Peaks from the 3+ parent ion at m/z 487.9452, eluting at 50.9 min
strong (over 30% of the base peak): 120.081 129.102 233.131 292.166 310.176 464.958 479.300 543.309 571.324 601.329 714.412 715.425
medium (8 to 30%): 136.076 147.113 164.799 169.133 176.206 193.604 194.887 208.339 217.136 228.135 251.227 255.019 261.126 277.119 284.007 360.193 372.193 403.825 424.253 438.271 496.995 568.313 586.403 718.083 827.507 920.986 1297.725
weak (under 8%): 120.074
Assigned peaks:
| m/z | ion |
|---|---|
| 147.11 | y1 +K |
| 310.18 | y2 +Y |
| 438.27 | y3 +K |
| 601.33 | y4 +Y |
| 714.41 | y5 +L |
| 827.51 | y6 +L |
| 261.13 | b2 +M[Oxidation]L |
| 360.19 | b3 +V |
| 129.10 | y1-H2O |
| 292.17 | y2-H2O |
| 543.31 | y8-NH3²⁺ |
| 424.25 | b4-CH4SO |
| 571.32 | b5-CH4SO |
| 568.31 | b9-NH3²⁺ |
| 1297.73 | b10-H2O |
| 233.13 | a2 |
| 228.14 | internal VQ |
| 120.08 | immonium F |
| 136.08 | immonium Y |
Proposed peptides:
* M[Oxidation]LVQFLLYKYK | very strong, 99%
Calculated monoisotopic mass: 1460.8101 Da
Backbone bonds with an ion: 8 of 10
Protein: Melanoma-associated antigen B4 (MAGEB4, O15481)
Precursor neutral mass: 1460.814 Da

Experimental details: Sample from Homo sapiens. enzyme=trypsin. For these spectra the fragmentation method was HCD.